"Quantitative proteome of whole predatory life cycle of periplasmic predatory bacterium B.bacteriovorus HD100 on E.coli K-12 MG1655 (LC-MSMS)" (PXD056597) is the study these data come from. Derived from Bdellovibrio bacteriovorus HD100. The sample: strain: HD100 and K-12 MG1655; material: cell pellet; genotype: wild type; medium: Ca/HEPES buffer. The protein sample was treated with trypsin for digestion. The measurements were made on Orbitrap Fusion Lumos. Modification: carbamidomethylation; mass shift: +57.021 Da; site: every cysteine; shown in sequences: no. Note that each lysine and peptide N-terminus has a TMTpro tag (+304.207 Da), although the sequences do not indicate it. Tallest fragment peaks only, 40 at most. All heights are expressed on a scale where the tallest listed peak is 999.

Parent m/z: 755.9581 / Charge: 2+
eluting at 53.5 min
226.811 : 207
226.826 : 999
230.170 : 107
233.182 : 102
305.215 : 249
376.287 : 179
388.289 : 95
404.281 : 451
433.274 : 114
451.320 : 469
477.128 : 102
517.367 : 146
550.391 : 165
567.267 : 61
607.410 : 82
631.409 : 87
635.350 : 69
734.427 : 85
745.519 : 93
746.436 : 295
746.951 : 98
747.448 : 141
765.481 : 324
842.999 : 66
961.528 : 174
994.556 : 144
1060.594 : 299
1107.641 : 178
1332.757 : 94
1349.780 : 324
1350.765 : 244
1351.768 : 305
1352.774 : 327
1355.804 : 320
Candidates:
* VLNDSQVK (very strong, 99%)
Modified residues: only the fixed ones; Precursor error: +0.3 ppm; Intensity explained: 47%; Backbone bonds with an ion: 6 of 7; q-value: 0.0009; Protein: ThiJ/PfpI family protein (pfpI, Q6MPC7); Residues: 32-39; Protein's organism: Bdellovibrio bacteriovorus; Residues the ladder does not order: S5-Q6
Peak assignments:
m/z 451.320: y1 +K
m/z 550.391: y2 +V
m/z 765.481: y4 +SQ
m/z 994.556: y6 +ND
m/z 1107.641: y7 +L
m/z 404.281: b1 +V
m/z 517.367: b2 +L
m/z 631.409: b3 +N
m/z 746.436: b4 +D
m/z 961.528: b6 +SQ
m/z 1060.594: b7 +V
m/z 376.287: a1
m/z 746.951: precursor-H2O(2+)
m/z 747.448: precursor-NH3(2+)
m/z 305.215: tag ion